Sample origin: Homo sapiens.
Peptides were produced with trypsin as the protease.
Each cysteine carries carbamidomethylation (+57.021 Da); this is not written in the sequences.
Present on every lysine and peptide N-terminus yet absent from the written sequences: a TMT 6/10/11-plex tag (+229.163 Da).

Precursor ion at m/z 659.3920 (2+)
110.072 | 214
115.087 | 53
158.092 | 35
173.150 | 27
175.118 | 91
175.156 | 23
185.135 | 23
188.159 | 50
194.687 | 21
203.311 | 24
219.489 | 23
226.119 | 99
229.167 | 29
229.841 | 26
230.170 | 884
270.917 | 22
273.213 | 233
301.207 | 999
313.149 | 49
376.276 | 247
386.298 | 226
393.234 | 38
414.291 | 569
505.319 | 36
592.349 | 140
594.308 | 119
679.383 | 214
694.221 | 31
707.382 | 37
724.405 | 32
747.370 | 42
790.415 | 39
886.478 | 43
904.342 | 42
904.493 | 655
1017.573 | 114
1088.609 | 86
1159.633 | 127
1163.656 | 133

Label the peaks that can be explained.
376.276,y1 +K
505.319,y2 +E
592.349,y3 +S
679.383,y4 +S
904.493,y6 +PQ
1017.573,y7 +L
301.207,b1 +A
414.291,b2 +L
790.415,y5-NH3
886.478,y6-H2O
273.213,a1
386.298,a2
226.119,int(PQ)
313.149,int(PQS)
230.170,tag ion

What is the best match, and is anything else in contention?
ALPQSSEK (confidence 0.99)

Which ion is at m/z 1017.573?
That's y7 at m/z 1017.573, in other words the last 7 residues (LPQSSEK), charge 1+.

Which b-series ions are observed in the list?
b1 and b2.